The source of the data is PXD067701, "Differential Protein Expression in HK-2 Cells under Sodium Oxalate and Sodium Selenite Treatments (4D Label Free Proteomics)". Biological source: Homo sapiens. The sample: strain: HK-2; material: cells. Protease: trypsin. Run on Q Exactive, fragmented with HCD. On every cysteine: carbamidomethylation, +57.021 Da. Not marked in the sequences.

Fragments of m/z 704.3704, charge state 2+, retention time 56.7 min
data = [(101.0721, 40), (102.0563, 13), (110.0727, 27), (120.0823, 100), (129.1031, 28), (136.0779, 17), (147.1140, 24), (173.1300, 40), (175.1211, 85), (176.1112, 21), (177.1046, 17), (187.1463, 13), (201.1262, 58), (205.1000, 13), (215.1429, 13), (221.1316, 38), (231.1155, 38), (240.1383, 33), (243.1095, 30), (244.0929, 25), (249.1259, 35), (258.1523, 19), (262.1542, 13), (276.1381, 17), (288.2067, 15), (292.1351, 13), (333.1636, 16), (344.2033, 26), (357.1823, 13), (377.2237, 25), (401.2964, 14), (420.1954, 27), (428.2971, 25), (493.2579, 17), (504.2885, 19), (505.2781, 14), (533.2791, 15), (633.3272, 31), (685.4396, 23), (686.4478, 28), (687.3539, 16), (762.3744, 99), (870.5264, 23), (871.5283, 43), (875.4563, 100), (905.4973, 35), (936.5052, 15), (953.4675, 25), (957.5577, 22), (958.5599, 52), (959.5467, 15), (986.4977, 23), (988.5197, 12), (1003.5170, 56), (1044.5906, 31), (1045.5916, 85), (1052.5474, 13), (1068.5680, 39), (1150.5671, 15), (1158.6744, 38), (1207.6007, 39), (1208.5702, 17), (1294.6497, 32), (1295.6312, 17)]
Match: ISGFQIEETIDR
How sure: 0.99
Next best: none
Molecular formula: C61H98N16O22
Source protein: Annexin A5 (ANXA5, P08758)
Taxon: Homo sapiens
Precursor neutral mass: 1406.726 Da
Assignments: y7 (875.4563) | immonium F (120.0823) | y6 (762.3744) | y1 (175.1211) | b2 (201.1262) | y8 (1003.5170) | immonium Q (101.0721) | a2 (173.1300) | y10 (1207.6007) | b3-H2O (240.1383) | y11 (1294.6497) | y5 (633.3272) | int(SGFQ) (420.1954) | y8-NH3 (986.4977) | y4 (504.2885) | b3 (258.1523) | y8-H2O^2+ (493.2579) | b5 (533.2791) | immonium E (102.0563) | int(SGF) (292.1351)